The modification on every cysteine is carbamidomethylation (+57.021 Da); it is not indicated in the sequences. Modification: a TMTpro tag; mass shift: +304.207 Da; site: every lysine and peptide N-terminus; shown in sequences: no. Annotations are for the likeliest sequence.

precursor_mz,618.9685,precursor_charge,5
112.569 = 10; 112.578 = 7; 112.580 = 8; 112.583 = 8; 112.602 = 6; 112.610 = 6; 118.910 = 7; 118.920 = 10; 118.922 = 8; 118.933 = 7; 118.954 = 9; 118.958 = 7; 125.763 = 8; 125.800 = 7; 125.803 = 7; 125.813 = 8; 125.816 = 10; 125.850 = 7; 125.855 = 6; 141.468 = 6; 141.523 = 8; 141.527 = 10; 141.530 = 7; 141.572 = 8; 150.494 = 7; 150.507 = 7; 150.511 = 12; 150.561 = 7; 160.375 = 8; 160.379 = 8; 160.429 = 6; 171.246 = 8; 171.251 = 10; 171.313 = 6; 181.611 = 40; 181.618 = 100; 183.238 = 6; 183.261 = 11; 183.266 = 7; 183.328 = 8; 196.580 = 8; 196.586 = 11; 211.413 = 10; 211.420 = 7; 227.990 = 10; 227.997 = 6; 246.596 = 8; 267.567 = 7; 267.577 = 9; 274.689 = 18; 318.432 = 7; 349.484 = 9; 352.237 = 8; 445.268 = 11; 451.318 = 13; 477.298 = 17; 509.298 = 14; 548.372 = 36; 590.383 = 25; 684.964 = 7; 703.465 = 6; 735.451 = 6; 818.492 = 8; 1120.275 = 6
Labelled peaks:
274.69: y(2)^2+
451.32: y(1)
477.30: b(2)
548.37: y(2)
590.38: b(3)
703.47: b(4)
818.49: b(5)
Best candidate: TALLDAAGVASLLTTAEVVVTEIPK
Reliability: 90%
Mods: only the fixed ones; Elemental formula: C127[13C]14H242N28[15N]4O43; Theoretical neutral mass: 3089.8085 Da; Share of listed intensity explained: 18%; Source protein: 60 kDa heat shock protein, mitochondrial (HSPD1, P10809); Location: 527-551; Observed mass: 3089.806 Da; Stretches of unproven order: T1-A2, A6-I23

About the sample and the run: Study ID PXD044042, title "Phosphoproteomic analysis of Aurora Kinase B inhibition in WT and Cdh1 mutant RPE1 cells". Species: Homo sapiens. Sample conditions: strain: RPE1; material: cells; tmt mix: wild type and Cdh1 mutant, barasertib and untreated. Proteins were subjected to digestion with trypsin. Acquisition details: instrument Orbitrap Eclipse, fragmentation HCD.